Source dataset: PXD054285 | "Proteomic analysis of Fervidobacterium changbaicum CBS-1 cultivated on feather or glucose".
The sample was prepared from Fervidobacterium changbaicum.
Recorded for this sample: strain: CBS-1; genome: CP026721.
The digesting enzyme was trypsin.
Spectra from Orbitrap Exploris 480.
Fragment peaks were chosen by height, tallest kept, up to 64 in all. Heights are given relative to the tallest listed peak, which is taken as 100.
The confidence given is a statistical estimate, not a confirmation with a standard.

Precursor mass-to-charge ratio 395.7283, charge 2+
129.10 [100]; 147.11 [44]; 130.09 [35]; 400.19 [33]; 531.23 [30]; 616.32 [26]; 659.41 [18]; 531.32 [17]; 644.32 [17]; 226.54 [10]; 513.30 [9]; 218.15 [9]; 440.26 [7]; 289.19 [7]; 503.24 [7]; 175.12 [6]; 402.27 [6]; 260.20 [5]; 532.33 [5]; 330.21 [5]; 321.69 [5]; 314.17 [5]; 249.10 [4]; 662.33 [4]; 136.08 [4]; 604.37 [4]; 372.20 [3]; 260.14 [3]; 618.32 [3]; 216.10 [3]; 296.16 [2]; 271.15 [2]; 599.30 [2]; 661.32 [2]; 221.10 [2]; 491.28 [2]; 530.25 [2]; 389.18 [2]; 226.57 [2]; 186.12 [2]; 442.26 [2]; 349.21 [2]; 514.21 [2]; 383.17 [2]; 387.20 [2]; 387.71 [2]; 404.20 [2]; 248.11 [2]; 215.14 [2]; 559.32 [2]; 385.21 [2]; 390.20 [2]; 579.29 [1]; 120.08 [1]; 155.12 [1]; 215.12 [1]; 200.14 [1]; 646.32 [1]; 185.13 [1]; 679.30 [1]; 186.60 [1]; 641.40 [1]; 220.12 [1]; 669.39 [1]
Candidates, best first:
1. MKELAAK, 99%
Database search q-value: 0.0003
Protein: Sulfur reduction protein DsrE (CBS1_01890, A0ABX5QQG5)
Position in protein: 63-69
Taxon: Fervidobacterium changbaicum
Measured neutral mass: 789.442 Da
Ions assigned:
  129.10 y1-H2O
  130.09 y1-NH3
  147.11 y1
  200.14 y2-H2O
  218.15 y2
  260.14 b2
  289.19 y3
  296.16 internal ELA-H2O
  314.17 internal ELA
  321.69 y6-NH3++
  330.21 y6++
  385.21 internal ELAA
  389.18 b3
  402.27 y4
  442.26 internal KELA
  513.30 y5-H2O
  531.32 y5
  641.40 y6-H2O
  659.41 y6